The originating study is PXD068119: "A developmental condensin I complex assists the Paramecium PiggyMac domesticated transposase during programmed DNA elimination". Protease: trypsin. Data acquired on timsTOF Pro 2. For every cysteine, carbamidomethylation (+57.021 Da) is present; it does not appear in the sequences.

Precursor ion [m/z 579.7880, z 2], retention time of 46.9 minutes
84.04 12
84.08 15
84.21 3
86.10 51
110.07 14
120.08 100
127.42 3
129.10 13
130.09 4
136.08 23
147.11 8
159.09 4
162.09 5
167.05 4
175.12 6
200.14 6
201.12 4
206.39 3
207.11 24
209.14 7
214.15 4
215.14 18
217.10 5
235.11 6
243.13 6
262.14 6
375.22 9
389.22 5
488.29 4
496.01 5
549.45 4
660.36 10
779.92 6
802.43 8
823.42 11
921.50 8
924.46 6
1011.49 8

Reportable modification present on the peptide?
No, nothing to report.

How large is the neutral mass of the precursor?
Mass (neutral) 1157.561 Da, computed as (m/z − 1.00728) × 2.

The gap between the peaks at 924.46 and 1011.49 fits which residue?
The match is serine (S): gap 87.03, residue mass 87.03.

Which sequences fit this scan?
1) FSTYDAVLDK	very strong, 99%

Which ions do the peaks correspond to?
84.08 is immonium K-NH3 | 86.10 is immonium L/I | 120.08 is immonium F | 129.10 is y1-H2O | 130.09 is y1-NH3 | 136.08 is immonium Y | 147.11 is y1 | 207.11 is a2 | 217.10 is b2-H2O | 235.11 is b2 | 262.14 is y2 | 375.22 is y3 | 660.36 is y6 | 823.42 is y7 | 924.46 is y8 | 1011.49 is y9

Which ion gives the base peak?
That's immonium F at m/z 120.08, in other words the immonium ion of phenylalanine.